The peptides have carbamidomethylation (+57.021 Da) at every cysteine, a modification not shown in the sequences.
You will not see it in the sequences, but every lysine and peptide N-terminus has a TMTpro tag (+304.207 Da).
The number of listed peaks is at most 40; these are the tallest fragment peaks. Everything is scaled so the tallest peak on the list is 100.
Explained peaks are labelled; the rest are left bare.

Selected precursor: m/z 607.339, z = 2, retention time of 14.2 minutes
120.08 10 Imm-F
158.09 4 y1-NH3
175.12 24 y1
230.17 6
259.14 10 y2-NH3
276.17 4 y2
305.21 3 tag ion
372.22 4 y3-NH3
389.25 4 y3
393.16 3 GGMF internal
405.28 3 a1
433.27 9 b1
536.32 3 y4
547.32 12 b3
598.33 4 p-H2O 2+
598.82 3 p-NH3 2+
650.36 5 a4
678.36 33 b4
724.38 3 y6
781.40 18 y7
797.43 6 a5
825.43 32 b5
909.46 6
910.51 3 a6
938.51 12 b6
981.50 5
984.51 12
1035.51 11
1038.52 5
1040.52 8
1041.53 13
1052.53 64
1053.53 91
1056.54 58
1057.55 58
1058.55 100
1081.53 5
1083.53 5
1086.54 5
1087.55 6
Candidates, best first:
* QGGMFLTR, 99%
Calculated monoisotopic mass: 1212.6610 Da | Intensity explained: 32% | Bond coverage: 7 of 7 | Source protein: Heat shock 70 kDa protein 13 (Hspa13, Q8BM72) | Neutral mass: 1212.663 Da

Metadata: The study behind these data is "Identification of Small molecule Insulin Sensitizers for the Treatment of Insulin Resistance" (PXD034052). The sample analysed here came from Mus musculus. Digestion was done with trypsin. Instrument: Orbitrap Eclipse; fragmentation: HCD.